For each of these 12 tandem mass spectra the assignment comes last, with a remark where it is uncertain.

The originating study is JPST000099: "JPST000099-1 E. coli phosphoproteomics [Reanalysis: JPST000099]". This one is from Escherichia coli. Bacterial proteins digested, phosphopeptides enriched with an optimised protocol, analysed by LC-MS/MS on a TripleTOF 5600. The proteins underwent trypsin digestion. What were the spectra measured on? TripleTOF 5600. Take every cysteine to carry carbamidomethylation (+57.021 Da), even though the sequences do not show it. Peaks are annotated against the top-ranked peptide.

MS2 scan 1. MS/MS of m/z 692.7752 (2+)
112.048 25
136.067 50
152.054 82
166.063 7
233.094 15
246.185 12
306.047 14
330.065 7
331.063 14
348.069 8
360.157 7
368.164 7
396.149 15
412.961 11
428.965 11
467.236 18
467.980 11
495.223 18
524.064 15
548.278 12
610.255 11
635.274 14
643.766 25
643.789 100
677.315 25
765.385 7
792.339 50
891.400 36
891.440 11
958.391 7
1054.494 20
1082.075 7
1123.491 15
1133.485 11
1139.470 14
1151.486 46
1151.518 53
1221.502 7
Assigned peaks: 548.278 y5; 677.315 y6; 792.339 y7; 891.400 y8; 331.063 b2; 1123.491 y10-H3PO4; 233.094 b2-H3PO4; 396.149 b3-H3PO4; 495.223 b4-H3PO4; 610.255 b5-H3PO4; 643.789 p-H3PO4 2+
Proposed peptide: YS(+79.97)YVDENGETK
Estimated confidence: 99%
Theoretical neutral mass: 1383.5232 Da
Precursor error: +9.2 ppm
Matched intensity: 38%
Backbone bonds with an ion: 5 of 10
From protein: DNA-binding protein H-NS (hns, P0ACG0)
Position in protein: 97-107
Neutral mass: 1383.536 Da
Residues the ladder does not order: Y1-S2, N7-K11

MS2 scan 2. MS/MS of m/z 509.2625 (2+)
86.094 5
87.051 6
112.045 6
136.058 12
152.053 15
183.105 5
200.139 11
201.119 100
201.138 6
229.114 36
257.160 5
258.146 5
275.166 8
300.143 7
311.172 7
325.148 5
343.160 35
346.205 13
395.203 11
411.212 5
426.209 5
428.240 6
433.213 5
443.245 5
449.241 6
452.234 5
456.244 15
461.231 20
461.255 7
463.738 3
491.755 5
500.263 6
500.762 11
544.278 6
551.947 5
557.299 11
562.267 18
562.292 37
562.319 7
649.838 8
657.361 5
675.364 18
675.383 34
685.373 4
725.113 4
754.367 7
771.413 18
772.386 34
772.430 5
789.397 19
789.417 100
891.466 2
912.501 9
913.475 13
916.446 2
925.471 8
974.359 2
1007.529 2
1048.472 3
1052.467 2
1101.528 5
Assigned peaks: 346.205 y3; 461.231 y4; 562.292 y5; 675.364 y6; 789.417 y7; 395.203 y7 2+; 229.114 b2; 343.160 b3; 456.244 b4; 557.299 b5; 257.160 y2-H2O; 258.146 y2-NH3; 544.278 y5-H2O; 657.361 y6-H2O; 771.413 y7-H2O; 772.386 y7-NH3; 443.245 y8-NH3 2+; 325.148 b3-H2O; 500.263 p-H2O 2+; 86.094 imm L/I
Proposed peptide: DLNLTDAQK
Estimated confidence: 99%
Theoretical neutral mass: 1016.5138 Da
Precursor error: -3.3 ppm
Matched intensity: 49%
Backbone bonds with an ion: 5 of 8
From protein: Periplasmic chaperone Spy (spy, Q8XDZ4)
Position in protein: 54-62
Neutral mass: 1016.510 Da
Residues the ladder does not order: D1-L2, A7-K9

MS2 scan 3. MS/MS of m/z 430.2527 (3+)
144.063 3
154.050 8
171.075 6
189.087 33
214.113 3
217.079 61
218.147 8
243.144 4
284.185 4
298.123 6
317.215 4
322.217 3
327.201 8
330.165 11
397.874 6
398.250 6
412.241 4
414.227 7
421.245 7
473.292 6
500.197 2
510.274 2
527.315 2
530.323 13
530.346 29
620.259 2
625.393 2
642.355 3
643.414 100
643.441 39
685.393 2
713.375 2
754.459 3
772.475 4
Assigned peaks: nothing assigned
Proposed peptide: no confident match
Neutral mass: 1287.736 Da

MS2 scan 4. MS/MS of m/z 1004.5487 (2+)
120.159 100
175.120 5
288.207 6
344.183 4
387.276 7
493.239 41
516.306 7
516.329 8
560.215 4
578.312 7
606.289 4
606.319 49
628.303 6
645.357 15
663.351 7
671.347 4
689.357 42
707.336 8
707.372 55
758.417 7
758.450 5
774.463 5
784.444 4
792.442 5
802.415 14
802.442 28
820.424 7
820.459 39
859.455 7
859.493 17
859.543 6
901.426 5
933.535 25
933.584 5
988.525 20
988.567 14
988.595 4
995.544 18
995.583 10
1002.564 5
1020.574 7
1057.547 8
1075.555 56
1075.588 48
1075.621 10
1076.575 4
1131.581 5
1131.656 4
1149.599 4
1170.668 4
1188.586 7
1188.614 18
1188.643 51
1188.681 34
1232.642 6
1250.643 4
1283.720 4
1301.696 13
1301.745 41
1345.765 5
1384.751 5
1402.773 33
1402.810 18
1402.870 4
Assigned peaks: nothing assigned
Proposed peptide: no confident match
Neutral mass: 2007.083 Da

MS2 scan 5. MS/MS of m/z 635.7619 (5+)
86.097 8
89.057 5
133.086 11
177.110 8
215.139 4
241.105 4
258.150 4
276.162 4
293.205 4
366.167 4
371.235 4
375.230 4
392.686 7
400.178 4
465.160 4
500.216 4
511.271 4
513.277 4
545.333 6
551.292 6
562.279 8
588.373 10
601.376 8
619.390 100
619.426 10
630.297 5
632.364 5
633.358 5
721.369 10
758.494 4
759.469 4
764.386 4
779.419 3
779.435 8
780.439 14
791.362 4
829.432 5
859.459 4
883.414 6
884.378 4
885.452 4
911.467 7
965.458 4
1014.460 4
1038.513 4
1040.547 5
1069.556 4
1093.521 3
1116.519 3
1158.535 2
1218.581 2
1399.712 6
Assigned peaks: nothing assigned
Proposed peptide: unknown
Neutral mass: 3173.773 Da

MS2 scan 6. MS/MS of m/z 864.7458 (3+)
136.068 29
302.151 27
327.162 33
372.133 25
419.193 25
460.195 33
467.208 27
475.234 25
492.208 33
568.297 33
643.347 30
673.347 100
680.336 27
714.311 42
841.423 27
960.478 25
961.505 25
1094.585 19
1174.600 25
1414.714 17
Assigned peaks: nothing assigned
Proposed peptide: no confident match
Neutral mass: 2591.216 Da

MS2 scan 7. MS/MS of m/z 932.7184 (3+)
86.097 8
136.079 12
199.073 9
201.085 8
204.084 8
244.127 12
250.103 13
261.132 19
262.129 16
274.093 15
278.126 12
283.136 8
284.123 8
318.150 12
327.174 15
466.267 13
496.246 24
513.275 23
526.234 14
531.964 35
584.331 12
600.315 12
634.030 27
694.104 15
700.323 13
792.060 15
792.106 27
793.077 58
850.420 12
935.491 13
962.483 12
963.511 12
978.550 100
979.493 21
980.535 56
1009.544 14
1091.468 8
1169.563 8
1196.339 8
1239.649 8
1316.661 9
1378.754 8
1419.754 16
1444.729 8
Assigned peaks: nothing assigned
Proposed peptide: no confident match
Neutral mass: 2795.133 Da

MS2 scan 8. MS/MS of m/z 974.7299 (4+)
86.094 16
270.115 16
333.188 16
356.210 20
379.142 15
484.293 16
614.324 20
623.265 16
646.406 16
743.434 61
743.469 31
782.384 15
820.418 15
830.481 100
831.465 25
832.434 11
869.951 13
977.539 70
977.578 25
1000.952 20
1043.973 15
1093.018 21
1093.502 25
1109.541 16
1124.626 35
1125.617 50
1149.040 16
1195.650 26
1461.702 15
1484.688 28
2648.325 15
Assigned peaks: nothing assigned
Proposed peptide: unidentified
Neutral mass: 3894.890 Da

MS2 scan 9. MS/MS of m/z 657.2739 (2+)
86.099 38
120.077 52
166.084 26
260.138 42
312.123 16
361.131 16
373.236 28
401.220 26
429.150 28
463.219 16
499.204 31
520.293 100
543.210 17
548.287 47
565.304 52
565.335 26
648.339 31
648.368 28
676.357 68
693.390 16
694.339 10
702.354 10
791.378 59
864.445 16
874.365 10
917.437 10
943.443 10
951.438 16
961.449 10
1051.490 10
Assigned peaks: 548.287 y4; 676.357 y5; 791.378 y6; 86.099 imm L/I
Proposed peptide: (+42.01)-AELS(+79.97)DQEMLR
Estimated confidence: 45%
Neutral mass: 1312.533 Da

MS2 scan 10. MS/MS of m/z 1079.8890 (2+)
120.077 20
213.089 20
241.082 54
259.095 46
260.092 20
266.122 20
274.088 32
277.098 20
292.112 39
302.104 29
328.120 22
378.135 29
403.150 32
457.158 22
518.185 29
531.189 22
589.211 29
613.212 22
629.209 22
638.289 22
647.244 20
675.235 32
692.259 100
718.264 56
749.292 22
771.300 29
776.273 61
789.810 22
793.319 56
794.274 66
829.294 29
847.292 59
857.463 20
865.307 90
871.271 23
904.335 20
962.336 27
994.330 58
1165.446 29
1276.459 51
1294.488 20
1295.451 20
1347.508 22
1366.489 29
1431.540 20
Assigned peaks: nothing assigned
Proposed peptide: no reliable match
Neutral mass: 2157.763 Da

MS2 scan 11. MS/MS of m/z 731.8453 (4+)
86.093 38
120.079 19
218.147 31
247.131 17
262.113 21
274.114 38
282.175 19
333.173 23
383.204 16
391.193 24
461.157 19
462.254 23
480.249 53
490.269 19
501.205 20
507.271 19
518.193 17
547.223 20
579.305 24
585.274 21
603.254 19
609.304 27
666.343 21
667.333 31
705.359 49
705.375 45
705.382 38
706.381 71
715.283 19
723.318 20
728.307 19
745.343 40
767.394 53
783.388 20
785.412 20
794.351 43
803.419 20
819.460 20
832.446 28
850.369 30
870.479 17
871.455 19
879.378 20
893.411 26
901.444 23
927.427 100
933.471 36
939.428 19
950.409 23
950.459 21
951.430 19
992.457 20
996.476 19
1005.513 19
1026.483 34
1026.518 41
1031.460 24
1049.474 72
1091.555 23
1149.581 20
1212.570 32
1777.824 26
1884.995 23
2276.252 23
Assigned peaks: nothing assigned
Proposed peptide: no reliable match
Neutral mass: 2923.352 Da

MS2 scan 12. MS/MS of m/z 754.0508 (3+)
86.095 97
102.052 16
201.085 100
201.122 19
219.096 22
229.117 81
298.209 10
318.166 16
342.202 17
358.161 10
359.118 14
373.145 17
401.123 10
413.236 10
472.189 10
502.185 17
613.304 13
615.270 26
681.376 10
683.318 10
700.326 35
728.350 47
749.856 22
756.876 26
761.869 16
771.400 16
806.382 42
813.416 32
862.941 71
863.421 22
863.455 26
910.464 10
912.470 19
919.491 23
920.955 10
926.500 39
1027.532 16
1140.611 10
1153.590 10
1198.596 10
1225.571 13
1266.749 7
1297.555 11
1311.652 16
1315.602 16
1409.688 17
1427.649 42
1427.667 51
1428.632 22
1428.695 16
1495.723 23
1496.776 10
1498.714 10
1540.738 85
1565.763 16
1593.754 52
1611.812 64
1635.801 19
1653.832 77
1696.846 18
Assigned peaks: nothing assigned
Proposed peptide: unassigned
Neutral mass: 2259.131 Da